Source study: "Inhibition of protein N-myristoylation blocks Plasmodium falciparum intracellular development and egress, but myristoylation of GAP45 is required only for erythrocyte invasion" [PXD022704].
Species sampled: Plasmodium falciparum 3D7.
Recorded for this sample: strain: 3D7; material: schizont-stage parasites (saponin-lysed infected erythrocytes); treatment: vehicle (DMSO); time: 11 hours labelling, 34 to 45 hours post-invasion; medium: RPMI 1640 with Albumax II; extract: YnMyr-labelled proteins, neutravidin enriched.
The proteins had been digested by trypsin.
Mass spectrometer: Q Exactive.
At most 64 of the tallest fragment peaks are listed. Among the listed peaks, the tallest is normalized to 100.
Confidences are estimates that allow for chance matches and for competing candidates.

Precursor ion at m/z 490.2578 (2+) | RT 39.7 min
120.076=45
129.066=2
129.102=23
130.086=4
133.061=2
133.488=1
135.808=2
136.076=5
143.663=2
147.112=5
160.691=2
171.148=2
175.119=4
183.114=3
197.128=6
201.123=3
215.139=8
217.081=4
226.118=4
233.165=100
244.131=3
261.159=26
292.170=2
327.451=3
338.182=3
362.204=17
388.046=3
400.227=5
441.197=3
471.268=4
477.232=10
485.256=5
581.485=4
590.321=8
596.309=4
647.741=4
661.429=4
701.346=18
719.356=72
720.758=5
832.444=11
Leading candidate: FIELDTNK, 99%
Elemental formula: C44H70N10O15; Calculated monoisotopic mass: 978.5022 Da; Bonds covered: 7 of 7; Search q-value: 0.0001; Organism: Plasmodium falciparum
Explained peaks: 233.165 -> a2, 719.356 -> b6, 261.159 -> b2, 129.102 -> y1-H2O, 701.346 -> b6-H2O, 362.204 -> y3, 832.444 -> y7, 477.232 -> y4, 590.321 -> y5, 147.112 -> y1, 130.086 -> y1-NH3, 217.081 -> internal DT, 244.131 -> y2-NH3